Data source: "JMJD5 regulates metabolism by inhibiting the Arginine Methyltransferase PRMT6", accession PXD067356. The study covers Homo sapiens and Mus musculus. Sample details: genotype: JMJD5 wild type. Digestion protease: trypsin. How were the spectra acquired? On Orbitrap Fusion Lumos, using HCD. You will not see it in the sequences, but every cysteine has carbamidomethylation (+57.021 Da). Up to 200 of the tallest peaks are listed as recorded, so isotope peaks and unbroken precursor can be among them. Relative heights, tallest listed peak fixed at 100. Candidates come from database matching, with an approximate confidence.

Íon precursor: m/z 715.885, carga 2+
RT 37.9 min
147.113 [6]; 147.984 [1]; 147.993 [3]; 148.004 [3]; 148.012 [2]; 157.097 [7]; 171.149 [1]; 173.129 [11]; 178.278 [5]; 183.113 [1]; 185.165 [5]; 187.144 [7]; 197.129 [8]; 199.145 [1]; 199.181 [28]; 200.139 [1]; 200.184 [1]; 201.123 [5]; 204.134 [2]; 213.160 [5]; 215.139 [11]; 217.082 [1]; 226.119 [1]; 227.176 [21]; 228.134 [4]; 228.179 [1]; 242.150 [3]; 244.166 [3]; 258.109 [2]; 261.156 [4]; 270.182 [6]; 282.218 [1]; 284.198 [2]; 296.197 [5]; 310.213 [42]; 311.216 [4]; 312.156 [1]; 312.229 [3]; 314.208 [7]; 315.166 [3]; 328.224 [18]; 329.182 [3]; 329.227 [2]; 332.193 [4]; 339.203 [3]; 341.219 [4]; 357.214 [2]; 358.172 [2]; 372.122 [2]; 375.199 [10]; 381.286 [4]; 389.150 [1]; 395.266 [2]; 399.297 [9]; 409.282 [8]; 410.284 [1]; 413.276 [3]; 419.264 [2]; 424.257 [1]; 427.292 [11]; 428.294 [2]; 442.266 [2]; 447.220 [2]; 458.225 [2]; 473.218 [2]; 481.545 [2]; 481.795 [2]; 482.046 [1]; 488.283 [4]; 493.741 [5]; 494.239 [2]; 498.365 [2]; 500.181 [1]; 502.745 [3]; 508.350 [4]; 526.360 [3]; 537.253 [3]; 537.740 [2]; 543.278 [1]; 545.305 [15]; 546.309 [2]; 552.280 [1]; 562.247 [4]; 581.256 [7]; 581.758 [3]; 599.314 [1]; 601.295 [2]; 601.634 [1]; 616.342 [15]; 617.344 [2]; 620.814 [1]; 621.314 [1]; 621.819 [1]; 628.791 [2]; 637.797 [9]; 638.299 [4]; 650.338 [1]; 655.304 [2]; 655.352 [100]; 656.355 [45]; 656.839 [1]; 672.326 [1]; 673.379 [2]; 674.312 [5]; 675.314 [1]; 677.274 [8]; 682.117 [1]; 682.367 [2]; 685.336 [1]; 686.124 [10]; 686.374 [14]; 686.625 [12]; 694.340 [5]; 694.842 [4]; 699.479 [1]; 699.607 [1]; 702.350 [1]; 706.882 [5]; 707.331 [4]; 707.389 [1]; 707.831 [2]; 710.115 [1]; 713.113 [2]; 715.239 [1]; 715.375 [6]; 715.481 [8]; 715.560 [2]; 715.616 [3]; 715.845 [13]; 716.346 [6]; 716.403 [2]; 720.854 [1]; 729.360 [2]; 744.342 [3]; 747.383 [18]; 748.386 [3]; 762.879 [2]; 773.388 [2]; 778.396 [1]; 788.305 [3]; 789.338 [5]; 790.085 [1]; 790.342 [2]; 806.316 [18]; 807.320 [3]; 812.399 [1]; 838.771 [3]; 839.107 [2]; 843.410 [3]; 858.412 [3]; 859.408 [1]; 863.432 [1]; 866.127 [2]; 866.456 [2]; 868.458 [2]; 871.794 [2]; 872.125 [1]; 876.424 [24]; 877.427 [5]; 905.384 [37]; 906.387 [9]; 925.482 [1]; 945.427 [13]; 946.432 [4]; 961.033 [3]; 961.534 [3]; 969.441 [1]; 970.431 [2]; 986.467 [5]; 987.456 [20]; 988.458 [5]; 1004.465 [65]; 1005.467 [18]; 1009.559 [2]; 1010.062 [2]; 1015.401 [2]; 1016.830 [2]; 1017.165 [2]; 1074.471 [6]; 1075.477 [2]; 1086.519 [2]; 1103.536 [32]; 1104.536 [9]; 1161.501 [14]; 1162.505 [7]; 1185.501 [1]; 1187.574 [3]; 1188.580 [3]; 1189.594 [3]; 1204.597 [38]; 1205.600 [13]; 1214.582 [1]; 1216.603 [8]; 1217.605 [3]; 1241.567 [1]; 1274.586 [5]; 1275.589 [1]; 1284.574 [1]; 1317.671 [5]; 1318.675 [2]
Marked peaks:
* 147.113 = y1+ +K
* 261.156 = y2+ +N
* 375.199 = y3+ +N
* 488.283 = y4+ +L
* 545.305 = y5+ +G
* 616.342 = y6+ +A
* 747.383 = y7+ +M
* 876.424 = y8+ +E
* 502.745 = y9++ +Q
* 552.280 = y10++ +V
* 1204.597 = y11+ +T
* 227.176 = b2+ +IL
* 328.224 = b3+ +T
* 427.292 = b4+ +V
* 358.172 = y3-NH3+
* 599.314 = y6-NH3+
* 858.412 = y8-H2O+
* 986.467 = y9-H2O+
* 987.456 = y9-NH3+
* 493.741 = y9-H2O++
* 1086.519 = y10-NH3+
* 543.278 = y10-H2O++
* 1187.574 = y11-NH3+
* 650.338 = y12-H2O++
* 310.213 = b3-H2O+
* 409.282 = b4-H2O+
* 868.458 = b8-H2O+
* 925.482 = b9-H2O+
* 199.181 = a2+
* 399.297 = a4+
* 706.882 = p-H2O++
* 173.129 = int TV-CO
* 183.113 = int TV-H2O
* 187.144 = int LT-CO
* 197.129 = int LT-H2O
* 200.139 = int VQ-CO
* 201.123 = int TV
* 215.139 = int LT
* 228.134 = int VQ
* 242.150 = int AGL
* 258.109 = int QE
* 296.197 = int LTV-H2O
* 314.208 = int LTV
* 329.182 = int TVQ
* 389.150 = int QEM
* 442.266 = int LTVQ
* 458.225 = int TVQE
* 200.184 = a2+ iso1
* 228.179 = b2+ iso1
* 311.216 = b3-H2O+ iso1
* 329.227 = b3+ iso1
* 410.284 = b4-H2O+ iso1
* 428.294 = b4+ iso1
* 494.239 = y9-H2O++ iso1
* 546.309 = y5+ iso1
* 617.344 = y6+ iso1
* 707.389 = p-H2O++ iso1
* 748.386 = y7+ iso1
* 877.427 = y8+ iso1
* 988.458 = y9-NH3+ iso1
* 1188.580 = y11-NH3+ iso1
* 1205.600 = y11+ iso1
Proposed peptide: ILTVQEMAGLNNK
How sure: 99%
PTMs: none
Formula: C61H107N17O20S
Calculated monoisotopic mass: 1429.7599 Da
Matched intensity: 38%
Bonds covered: 11 of 12
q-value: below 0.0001
Protein: MORC family CW-type zinc finger protein 4 (MORC4, Q8TE76)
Measured neutral mass: 1429.755 Da
Order taken from the database: none